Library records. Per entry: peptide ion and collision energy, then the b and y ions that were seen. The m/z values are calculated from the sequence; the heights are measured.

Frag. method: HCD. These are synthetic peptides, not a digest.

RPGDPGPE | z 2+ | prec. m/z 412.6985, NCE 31
[148.060,1] [y_1],[245.113,60] [y_2],[254.161,3] [b_2],
[262.135,3] [b_5 2+],[290.646,2] [b_6 2+],[302.135,5] [y_3],
[311.183,2] [b_3],[339.172,2] [b_7 2+],[399.187,7] [y_4],
[426.210,52] [b_4],[523.262,3] [b_5],[580.284,100] [b_6]

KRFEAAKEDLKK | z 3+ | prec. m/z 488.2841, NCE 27
[147.113,36] [y_1],[275.208,4] [y_2],[316.684,4] [y_5 2+],
[352.198,4] [b_6 2+],[380.732,6] [y_6 2+],[388.292,21] [y_3],
[416.250,17] [y_7 2+],[451.769,10] [y_8 2+],[480.767,11] [b_8 2+],
[503.319,5] [y_4],[538.280,53] [b_9 2+],[561.314,9] [b_4],
[594.822,27] [b_10 2+],[632.352,23] [b_5],[658.870,100] [b_11 2+],
[667.875,36] [y_11 2+],[703.389,17] [b_6],[760.456,6] [y_6],
[831.493,4] [y_7]

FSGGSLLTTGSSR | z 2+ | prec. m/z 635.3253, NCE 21
[235.108,31] [b_2],[406.204,23] [y_4],[436.183,15] [b_5],
[507.252,38] [y_5],[518.275,23] [y_11 2+],[549.267,23] [b_6],
[561.791,15] [y_12 2+],[608.300,100] [y_6],[662.351,31] [b_7],
[721.384,62] [y_7],[834.468,23] [y_8],[921.500,8] [y_9],
[1035.543,31] [y_11]

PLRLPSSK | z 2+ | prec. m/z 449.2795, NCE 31
[147.113,100] [y_1],[211.144,17] [b_2],[234.145,70] [y_2],
[240.668,14] [b_4 2+],[289.195,14] [b_5 2+],[321.177,20] [y_3],
[332.711,20] [b_6 2+],[367.245,67] [b_3],[376.227,10] [b_7 2+],
[400.753,12] [y_7 2+],[418.230,36] [y_4],[480.329,69] [b_4],
[531.314,18] [y_5],[577.382,10] [b_5],[664.414,92] [b_6],
[687.415,60] [y_6],[751.446,74] [b_7],[800.499,82] [y_7]

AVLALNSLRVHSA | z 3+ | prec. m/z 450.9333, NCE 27
[171.113,38] [b_2],[177.087,8] [y_2],[284.197,8] [b_3],
[314.146,6] [y_3],[355.234,2] [b_4],[413.214,1] [y_4],
[442.241,11] [y_8 2+],[498.783,45] [y_9 2+],[534.301,62] [y_10 2+],
[569.315,4] [y_5],[590.844,100] [y_11 2+],[631.372,2] [b_12 2+],
[640.378,5] [y_12 2+],[682.399,5] [y_6],[769.432,11] [y_7],
[883.474,22] [y_8],[996.559,9] [y_9],[1067.596,2] [y_10]

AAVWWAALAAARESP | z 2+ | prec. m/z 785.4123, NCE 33
[116.071,20] [y_1],[143.081,7] [b_2],[203.103,11] [y_2],
[242.150,28] [b_3],[428.229,29] [b_4],[443.243,1] [y_9 2+],
[488.246,12] [y_4],[559.283,20] [y_5],[614.309,13] [b_5],
[630.321,39] [y_6],[685.346,11] [b_6],[701.358,57] [y_7],
[756.383,7] [b_7],[814.442,41] [y_8],[869.467,4] [b_8],
[885.479,66] [y_9],[940.504,6] [b_9],[956.516,100] [y_10],
[1011.541,1] [b_10],[1142.595,62] [y_11],[1238.679,3] [b_12],
[1328.675,17] [y_12],[1367.722,4] [b_13],[1427.743,2] [y_13],
[1454.754,5] [b_14]

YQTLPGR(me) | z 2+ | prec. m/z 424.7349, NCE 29
[189.135,5] [y_1],[246.156,2] [y_2],[292.129,18] [b_2],
[343.209,40] [y_3],[393.177,4] [b_3],[456.293,15] [y_4],
[557.341,100] [y_5],[685.399,7] [y_6]

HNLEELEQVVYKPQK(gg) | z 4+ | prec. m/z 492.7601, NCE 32
[252.109,24] [b_2],[261.156,21] [y_1],[312.143,3] [b_5 2+],
[365.193,20] [b_3],[368.685,3] [b_6 2+],[389.214,13] [y_2],
[433.206,5] [b_7 2+],[438.751,9] [y_6 2+],[486.267,92] [y_3],
[488.285,4] [y_7 2+],[494.236,30] [b_4],[535.282,2] [y_12 3+],
[546.770,1] [b_9 2+],[614.362,38] [y_4],[623.278,100] [b_5],
[736.362,54] [b_6],[777.425,54] [y_5],[865.405,20] [b_7],
[876.494,19] [y_6],[975.562,2] [y_7],[993.464,14] [b_8],
[1092.532,1] [b_9]

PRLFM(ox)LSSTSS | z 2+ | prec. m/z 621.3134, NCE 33
[106.050,22] [y_1],[193.082,100] [y_2],[254.161,19] [b_2],
[294.130,15] [y_3],[331.178,69] [b_5 2+],[367.245,6] [b_3],
[381.162,4] [y_4],[387.720,41] [b_6 2+],[431.236,74] [b_7 2+],
[468.194,3] [y_5],[474.752,10] [b_8 2+],[514.314,19] [b_4],
[525.276,3] [b_9 2+],[568.792,1] [b_10 2+],[581.278,2] [y_6],
[661.349,46] [b_5],[774.433,42] [b_6],[861.465,45] [b_7],
[948.497,28] [b_8],[1049.545,22] [b_9],[1136.577,3] [b_10]

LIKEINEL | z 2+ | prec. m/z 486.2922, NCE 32
[132.102,47] [y_1],[227.175,100] [b_2],[261.145,2] [y_2],
[355.270,3] [b_3],[356.224,3] [b_6 2+],[375.187,4] [y_3],
[484.313,27] [b_4],[597.397,11] [b_5],[711.440,17] [b_6],
[745.409,65] [y_6],[840.483,16] [b_7],[858.493,14] [y_7]

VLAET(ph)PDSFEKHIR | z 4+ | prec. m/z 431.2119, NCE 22
[175.119,6] [y_1],[213.135,5] [y_3 2+],[213.160,38] [b_2],
[228.138,5] [y_5 3+],[277.182,7] [y_4 2+],[284.197,5] [b_3],
[306.171,7] [y_7 3+],[376.865,29] [y_9 3+],[415.238,12] [y_6 2+],
[425.262,11] [y_3],[458.754,55] [y_7 2+],[503.896,100] [y_12 3+],
[516.267,36] [y_8 2+],[541.591,31] [y_13 3+],[564.793,73] [y_9 2+],
[655.300,16] [y_10 2+],[719.822,11] [y_11 2+],[755.340,14] [y_12 2+]

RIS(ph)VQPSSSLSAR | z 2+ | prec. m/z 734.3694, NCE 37
[175.119,80] [y_1],[246.156,9] [y_2],[270.192,21] [b_2],
[333.188,9] [y_3],[446.272,5] [y_4],[533.304,7] [y_5],
[620.336,6] [y_6],[664.318,17] [b_5],[707.368,6] [y_7],
[804.421,100] [y_8],[932.480,37] [y_9],[1031.548,40] [y_10]

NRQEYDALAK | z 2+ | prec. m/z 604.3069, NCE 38
[147.113,38] [y_1],[218.150,44] [y_2],[271.151,7] [b_2],
[331.234,7] [y_3],[399.210,3] [b_3],[402.271,11] [y_4],
[403.675,11] [b_6 2+],[439.194,5] [b_7 2+],[517.298,1] [y_5],
[528.253,17] [b_4],[680.361,2] [y_6],[691.316,6] [b_5],
[806.343,100] [b_6],[877.380,82] [b_7],[990.464,29] [b_8],
[1061.501,13] [b_9]

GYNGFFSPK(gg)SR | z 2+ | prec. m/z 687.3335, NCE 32
[175.119,6] [y_1],[221.092,10] [b_2],[262.151,5] [y_2],
[335.135,6] [b_3],[392.156,9] [b_4],[491.759,1] [y_7 2+],
[504.289,2] [y_3],[539.225,2] [b_5],[601.342,52] [y_4],
[688.374,69] [y_5],[835.442,100] [y_6],[982.510,23] [y_7],
[1039.532,37] [y_8],[1153.575,12] [y_9]